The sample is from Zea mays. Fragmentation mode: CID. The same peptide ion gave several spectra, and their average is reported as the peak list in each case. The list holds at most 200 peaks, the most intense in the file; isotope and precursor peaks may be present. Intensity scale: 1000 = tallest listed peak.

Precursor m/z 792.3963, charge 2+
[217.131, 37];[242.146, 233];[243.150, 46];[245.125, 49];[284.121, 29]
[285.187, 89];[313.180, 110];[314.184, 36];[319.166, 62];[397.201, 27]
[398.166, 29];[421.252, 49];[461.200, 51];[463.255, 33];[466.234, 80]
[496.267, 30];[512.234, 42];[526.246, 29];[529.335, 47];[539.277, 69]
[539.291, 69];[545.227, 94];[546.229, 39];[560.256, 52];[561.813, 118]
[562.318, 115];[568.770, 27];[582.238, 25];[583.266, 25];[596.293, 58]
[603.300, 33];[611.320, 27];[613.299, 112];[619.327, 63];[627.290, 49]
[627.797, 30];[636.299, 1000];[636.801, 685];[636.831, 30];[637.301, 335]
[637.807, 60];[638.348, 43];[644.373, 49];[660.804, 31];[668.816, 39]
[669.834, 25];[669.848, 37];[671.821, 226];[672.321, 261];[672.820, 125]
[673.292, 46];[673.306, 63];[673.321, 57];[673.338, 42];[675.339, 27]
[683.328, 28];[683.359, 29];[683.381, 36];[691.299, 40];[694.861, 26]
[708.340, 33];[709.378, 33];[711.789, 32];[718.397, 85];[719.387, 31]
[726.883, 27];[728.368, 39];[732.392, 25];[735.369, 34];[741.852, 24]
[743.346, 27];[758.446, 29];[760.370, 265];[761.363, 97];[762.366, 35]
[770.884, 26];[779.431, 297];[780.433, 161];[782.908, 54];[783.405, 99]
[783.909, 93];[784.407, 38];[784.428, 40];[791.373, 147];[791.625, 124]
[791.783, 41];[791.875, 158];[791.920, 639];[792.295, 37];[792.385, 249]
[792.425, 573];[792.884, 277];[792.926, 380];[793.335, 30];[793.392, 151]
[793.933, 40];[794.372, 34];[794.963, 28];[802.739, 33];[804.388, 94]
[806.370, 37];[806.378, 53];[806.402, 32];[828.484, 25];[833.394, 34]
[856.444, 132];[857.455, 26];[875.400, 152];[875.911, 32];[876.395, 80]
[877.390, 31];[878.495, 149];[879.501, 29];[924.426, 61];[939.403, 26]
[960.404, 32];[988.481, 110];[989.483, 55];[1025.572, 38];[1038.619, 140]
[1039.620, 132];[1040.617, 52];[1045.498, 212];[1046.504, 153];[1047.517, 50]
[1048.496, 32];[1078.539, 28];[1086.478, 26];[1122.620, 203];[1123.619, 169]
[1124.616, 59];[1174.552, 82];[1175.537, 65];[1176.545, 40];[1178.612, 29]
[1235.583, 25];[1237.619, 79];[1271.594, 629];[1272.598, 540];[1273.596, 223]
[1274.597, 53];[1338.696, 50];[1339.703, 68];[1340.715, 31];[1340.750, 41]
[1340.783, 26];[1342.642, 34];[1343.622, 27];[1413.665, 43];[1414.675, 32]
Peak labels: y3 319.166; y4 466.234; y5 613.299; y6 760.370; y7 875.400; y8 988.481; y9 1045.498; y10 1174.552; y11 1271.594; y11^2 636.299; y12 1342.642; y12^2 671.821; y13 1413.665; b3 242.146; b4 313.180; b6 539.277; b7 596.293; b8 709.378; y2-NH3 245.125; y6-NH3 743.346; y11-H2O^2 627.290; b9-H2O 806.402; a4 285.187; parent^2 792.385; PEG internal 284.121; PEGL internal 397.201; PEGLD internal 512.234; b3 isotope 243.150; b4 isotope 314.184; y11-H2O^2 isotope 627.797; y11^2 isotope 636.801; y11^2 2nd isotope 637.301; y11^2 3rd isotope 637.807; y12^2 isotope 672.321; y12^2 2nd isotope 672.820; y12^2 3rd isotope 673.321; y6 isotope 761.363; y6 2nd isotope 762.366; parent^2 isotope 792.884; parent^2 2nd isotope 793.392; y7 isotope 876.395; y7 2nd isotope 877.390; y8 isotope 989.483; y9 isotope 1046.504; y9 2nd isotope 1047.517; y10 isotope 1175.537; y10 2nd isotope 1176.545; y11 isotope 1272.598; y11 2nd isotope 1273.596; y11 3rd isotope 1274.597; y13 isotope 1414.675
Sequences that fit:
1. VAAAPEGLDFFFGSR, probability 99%
Share of listed intensity explained: 52%
Backbone bonds with an ion: 11 of 14
Order not shown by the fragments: V1-A2, G13-R15